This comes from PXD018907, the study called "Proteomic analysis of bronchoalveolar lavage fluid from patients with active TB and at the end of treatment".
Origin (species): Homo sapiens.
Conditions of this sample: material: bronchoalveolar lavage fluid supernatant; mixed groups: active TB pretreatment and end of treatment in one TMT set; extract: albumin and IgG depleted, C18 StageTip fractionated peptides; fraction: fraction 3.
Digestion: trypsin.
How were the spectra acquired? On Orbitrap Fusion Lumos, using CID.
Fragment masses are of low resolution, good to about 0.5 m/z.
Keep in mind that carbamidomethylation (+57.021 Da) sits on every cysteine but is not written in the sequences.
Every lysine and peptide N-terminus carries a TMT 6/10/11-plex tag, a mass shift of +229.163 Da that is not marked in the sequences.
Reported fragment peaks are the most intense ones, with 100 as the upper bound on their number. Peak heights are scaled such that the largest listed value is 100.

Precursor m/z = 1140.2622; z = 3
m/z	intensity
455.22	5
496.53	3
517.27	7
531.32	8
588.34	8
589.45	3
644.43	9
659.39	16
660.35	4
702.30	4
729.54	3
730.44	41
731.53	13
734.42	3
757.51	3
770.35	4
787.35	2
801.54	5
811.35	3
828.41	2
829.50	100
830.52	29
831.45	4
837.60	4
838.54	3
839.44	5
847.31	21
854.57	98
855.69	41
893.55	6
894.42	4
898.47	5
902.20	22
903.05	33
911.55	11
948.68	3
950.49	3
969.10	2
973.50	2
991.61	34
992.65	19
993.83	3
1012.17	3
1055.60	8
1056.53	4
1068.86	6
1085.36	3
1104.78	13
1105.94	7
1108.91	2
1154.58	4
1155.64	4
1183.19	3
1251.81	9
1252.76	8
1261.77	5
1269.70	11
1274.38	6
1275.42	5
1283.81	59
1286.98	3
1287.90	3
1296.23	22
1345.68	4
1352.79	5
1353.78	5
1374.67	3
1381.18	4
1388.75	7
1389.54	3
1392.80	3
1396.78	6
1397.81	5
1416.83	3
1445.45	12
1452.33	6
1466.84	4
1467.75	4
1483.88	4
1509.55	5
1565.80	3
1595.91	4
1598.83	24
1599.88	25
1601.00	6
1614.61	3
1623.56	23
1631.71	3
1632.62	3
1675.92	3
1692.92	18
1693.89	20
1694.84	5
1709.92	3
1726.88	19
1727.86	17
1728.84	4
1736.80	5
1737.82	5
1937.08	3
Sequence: GTEAAAVPEVELSDQPENTFLHPIIQIDR (99%)
Molecular formula: C148[13C]4H241N38[15N]O50
Mass error: +0.8 ppm
Intensity explained: 66%
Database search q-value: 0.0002
From protein: Thyroxine-binding globulin (SERPINA7, P05543)
Protein positions: 361-389
Organism: Homo sapiens
Order not shown by the fragments: G1-E3, P8-E9, E11-L12, Q26-R29
Annotated peaks:
  517.27 b_3
  531.32 y_4
  588.34 b_4
  589.45 b_4 isotope
  644.43 y_5
  659.39 b_5
  660.35 b_5 isotope
  730.44 b_6
  731.53 b_6 isotope
  757.51 y_6
  801.54 a_7
  829.50 b_7
  830.52 b_7 isotope
  847.31 y_14^2+
  854.57 y_7
  855.69 y_7 isotope
  902.20 y_15-H2O^2+
  991.61 y_8
  992.65 y_8 isotope
  1012.17 y_17^2+
  1055.60 b_9
  1056.53 b_9 isotope
  1104.78 y_9
  1105.94 y_9 isotope
  1154.58 b_10
  1251.81 y_10
  1252.76 y_10 isotope
  1352.79 y_11
  1353.78 y_11 isotope
  1396.78 b_12
  1397.81 b_12 isotope
  1466.84 y_12
  1467.75 y_12 isotope
  1483.88 b_13
  1595.91 y_13
  1598.83 b_14
  1599.88 b_14 isotope
  1675.92 y_14-NH3
  1692.92 y_14
  1693.89 y_14 isotope
  1709.92 b_15-NH3
  1726.88 b_15
  1727.86 b_15 isotope